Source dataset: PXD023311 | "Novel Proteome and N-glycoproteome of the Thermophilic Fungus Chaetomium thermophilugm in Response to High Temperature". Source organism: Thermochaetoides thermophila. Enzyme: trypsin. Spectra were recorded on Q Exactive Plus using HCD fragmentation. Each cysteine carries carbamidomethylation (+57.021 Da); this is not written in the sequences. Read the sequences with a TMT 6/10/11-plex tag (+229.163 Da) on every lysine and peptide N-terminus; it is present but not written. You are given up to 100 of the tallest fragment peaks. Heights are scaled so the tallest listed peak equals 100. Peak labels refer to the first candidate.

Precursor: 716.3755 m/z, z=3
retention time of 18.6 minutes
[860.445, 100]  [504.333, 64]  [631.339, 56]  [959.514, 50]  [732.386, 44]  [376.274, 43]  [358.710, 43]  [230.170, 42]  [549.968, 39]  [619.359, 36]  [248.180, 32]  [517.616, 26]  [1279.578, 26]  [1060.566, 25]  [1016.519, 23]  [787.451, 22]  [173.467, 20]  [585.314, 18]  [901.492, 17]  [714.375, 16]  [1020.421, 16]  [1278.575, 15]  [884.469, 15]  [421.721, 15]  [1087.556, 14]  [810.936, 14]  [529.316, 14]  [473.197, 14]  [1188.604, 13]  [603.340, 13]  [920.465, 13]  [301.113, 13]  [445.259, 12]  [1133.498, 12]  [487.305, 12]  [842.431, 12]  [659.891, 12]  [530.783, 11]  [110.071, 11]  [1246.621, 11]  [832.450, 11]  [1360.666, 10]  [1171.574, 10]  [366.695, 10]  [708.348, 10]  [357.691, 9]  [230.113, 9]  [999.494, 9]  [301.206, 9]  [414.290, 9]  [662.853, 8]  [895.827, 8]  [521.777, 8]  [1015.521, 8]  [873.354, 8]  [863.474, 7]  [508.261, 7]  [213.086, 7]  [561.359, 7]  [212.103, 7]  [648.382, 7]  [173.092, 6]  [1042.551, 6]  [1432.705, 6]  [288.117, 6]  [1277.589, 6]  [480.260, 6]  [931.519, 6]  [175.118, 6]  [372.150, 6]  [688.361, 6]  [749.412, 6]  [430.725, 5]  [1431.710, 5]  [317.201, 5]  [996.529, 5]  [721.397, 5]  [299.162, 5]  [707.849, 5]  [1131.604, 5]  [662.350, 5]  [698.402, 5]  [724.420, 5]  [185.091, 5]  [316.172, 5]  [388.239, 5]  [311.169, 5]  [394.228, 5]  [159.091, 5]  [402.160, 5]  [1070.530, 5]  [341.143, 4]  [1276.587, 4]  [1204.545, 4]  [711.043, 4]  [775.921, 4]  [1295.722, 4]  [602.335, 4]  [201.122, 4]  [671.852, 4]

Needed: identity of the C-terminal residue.
K, that is, lysine.

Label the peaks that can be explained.
- immonium W, 159.091
- int(TA), 173.092
- int(PD-CO), 185.091
- int(VT), 201.122
- int(TQ-H2O), 212.103
- int(PD), 213.086
- int(TQ), 230.113
- whole tag, 230.170
- int(TAN(deam)), 288.117
- int(AN(deam)N), 301.113
- b1+, 317.201
- int(PDQ), 341.143
- y4++, 358.710
- int(AN(deam)NA), 372.150
- y1+, 376.274
- b2+, 388.239
- y5++, 394.228
- int(TAN(deam)N), 402.160
- b3+, 445.259
- y2-NH3+, 487.305
- y2+, 504.333
- y3-NH3+, 602.335
- a4+, 603.340
- y3+, 619.359
- b4+, 631.339
- y4-H2O+, 698.402
- b5-H2O+, 714.375
- b5+, 732.386
- y5+, 787.451
- a6+, 832.450
- b6-H2O+, 842.431
- b6+, 860.445
- y6-NH3+, 884.469
- y6+, 901.492
- a7+, 931.519
- b7+, 959.514
- y7-NH3+, 999.494
- y7+, 1016.519
- b8-H2O+, 1042.551
- b8+, 1060.566
- y8-NH3+, 1070.530
- y8+, 1087.556
- b9+, 1131.604
- y9-NH3+, 1171.574
- y9+, 1188.604
- b10+, 1246.621
- b11+, 1360.666
- b12+, 1431.710
- b12+ isotope, 1432.705

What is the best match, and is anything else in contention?
SAGWTQVTAN(deam)NAPDQK (95%)

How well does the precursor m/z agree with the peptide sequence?
Calculated m/z 716.3760 implies an error of -0.6 ppm.

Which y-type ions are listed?
y1, y2, y3, y4, y5, y6, y7, y8 and y9.

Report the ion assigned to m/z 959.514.
For m/z 959.514, the assignment is b7+: the first 7 residues (SAGWTQV), charge 1+.

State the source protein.
Cellobiose dehydrogenase-like protein (CTHT_0022390, G0S434, Chaetomium thermophilum), residues 407 to 422.